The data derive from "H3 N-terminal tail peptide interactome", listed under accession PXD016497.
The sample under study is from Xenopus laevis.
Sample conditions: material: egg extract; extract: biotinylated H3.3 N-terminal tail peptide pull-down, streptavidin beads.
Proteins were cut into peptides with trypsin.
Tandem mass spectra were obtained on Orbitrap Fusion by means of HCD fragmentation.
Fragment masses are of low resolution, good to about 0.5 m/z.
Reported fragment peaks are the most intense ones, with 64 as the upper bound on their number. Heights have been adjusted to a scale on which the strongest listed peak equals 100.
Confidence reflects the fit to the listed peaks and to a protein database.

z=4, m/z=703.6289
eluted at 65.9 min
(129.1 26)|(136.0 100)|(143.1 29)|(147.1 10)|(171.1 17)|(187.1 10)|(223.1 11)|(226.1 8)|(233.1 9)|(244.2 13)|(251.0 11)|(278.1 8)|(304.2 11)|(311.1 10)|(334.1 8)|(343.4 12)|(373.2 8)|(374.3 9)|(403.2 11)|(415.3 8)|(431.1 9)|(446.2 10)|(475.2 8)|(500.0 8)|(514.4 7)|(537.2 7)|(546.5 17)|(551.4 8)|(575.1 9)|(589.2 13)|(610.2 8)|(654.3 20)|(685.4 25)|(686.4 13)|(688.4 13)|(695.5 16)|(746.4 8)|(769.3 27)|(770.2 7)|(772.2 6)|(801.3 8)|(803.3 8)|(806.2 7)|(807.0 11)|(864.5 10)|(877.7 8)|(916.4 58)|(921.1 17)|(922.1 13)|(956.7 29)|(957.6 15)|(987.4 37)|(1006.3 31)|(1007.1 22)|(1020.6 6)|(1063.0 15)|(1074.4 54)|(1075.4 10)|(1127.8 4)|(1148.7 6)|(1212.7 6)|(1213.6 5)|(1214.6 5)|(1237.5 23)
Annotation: 136.0 immonium Y, 1006.3 y19²⁺, 956.7 y18²⁺, 685.4 y6, 921.1 y17²⁺, 1063.0 y20²⁺, 686.4 y6 iso1, 688.4 b7, 244.2 b3, 343.4 b4 or y6²⁺, 187.1 b2, 147.1 y1, 374.3 y3, 801.3 b8, 226.1 b3-H2O, 475.2 y4, 514.4 y14³⁺, 1212.7 y11, 1213.6 y11 iso1
Plausible peptides:
- VSGVECLIVANDATVKGGSYYPITVKK, probability 0.99
Modified residues: none; Theoretical neutral mass: 2810.4888 Da; Share of listed intensity explained: 35%; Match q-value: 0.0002; Observed mass: 2810.486 Da